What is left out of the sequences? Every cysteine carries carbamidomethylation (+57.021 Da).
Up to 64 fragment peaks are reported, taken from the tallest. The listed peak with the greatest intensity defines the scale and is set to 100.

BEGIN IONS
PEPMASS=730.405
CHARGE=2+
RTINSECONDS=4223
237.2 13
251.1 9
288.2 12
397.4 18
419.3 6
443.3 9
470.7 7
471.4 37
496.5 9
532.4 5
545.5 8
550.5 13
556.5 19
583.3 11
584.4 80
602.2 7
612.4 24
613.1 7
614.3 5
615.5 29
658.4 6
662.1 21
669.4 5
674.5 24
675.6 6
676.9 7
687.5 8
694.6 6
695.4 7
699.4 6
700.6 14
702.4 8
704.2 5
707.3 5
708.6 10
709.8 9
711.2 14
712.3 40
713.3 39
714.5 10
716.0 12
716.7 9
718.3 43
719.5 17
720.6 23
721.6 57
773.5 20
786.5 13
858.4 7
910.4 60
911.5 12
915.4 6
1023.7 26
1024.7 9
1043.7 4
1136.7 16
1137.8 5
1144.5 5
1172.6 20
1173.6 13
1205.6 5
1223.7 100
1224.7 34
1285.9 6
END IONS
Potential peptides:
1. HVSILHVEQELR (99%)
Chemical formula: C64H106N20O19 | Calculated mass: 1458.7943 Da | Share of listed intensity explained: 50% | Bond coverage: 11 of 11 | Source protein: Protein GCN20 (GCN20, P43535) | Position in protein: 255-266 | Protein's organism: Saccharomyces cerevisiae
Fragment annotation: y10 1223.7, y7 910.4, precursor-18(2+) 721.6, y10 13C 1224.7, y8 1023.7, y5 674.5, y10(2+) 612.4, y11(2+) 662.1, y6 773.5, b10 1172.6, y9 1136.7, b10 13C 1173.6, b5 550.5, b2 237.2, b7 786.5, y7 13C 911.5, y2 288.2, y8 13C 1024.7, y4 545.5, b6 687.5, b11 1285.9, b4-18 419.3, b8 915.4, y5 13C 675.6, y10-18 1205.6, b5-18 532.4, y9 13C 1137.8, b6-18 669.4, b9 1043.7

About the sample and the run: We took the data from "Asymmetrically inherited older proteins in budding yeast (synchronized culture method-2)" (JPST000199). Organism: Saccharomyces cerevisiae. Experimental condition: run type: fraction series; material: mother cells; time: one synchronized cell cycle from virgin G1 cells; fraction: 11. Peptides were produced with trypsin as the protease. Run on LTQ Orbitrap. Low-resolution MS/MS; allow 0.5 m/z on fragment masses.